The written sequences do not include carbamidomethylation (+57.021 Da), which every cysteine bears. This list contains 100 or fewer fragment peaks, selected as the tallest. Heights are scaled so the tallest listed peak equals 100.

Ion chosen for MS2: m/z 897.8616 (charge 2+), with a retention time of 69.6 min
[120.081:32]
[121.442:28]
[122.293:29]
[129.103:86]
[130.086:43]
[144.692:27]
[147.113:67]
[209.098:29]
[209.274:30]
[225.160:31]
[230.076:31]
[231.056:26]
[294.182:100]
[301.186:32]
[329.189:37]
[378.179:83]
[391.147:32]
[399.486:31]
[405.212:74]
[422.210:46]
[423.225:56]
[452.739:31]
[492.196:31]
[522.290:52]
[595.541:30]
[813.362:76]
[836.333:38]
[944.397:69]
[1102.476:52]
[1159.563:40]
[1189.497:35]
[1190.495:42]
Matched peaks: {"imm(F)": 120.081, "y1-18": 129.103, "y1-17": 130.086, "y1": 147.113, "y2": 294.182, "int(CMV)": 391.147, "y3-18": 405.212, "y3": 423.225, "y4": 522.290, "y6": 813.362, "y7": 944.397, "y9": 1102.476, "y10": 1189.497, "y10 M+1": 1190.495}
Peptide matches:
* ETM[Oxidation]NNSSAMCMVEFK - 99%
PTMs: oxidation on M3
Chemical formula: C71H115N19O27S4
Calculated mass: 1793.7093 Da
Matched intensity: 56%
Backbone bonds with an ion: 8 of 14
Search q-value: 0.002
Stretches of unproven order: E1-N5, S7-A8, C10-M11

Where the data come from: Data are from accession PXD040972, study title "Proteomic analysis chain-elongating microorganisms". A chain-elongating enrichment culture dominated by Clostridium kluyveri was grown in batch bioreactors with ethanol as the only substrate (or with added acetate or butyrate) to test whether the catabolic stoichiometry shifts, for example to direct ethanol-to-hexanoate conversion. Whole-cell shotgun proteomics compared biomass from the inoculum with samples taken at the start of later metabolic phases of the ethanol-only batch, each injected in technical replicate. Protease for the digest: trypsin. The mass spectrometer used was Q Exactive, with HCD as the fragmentation method.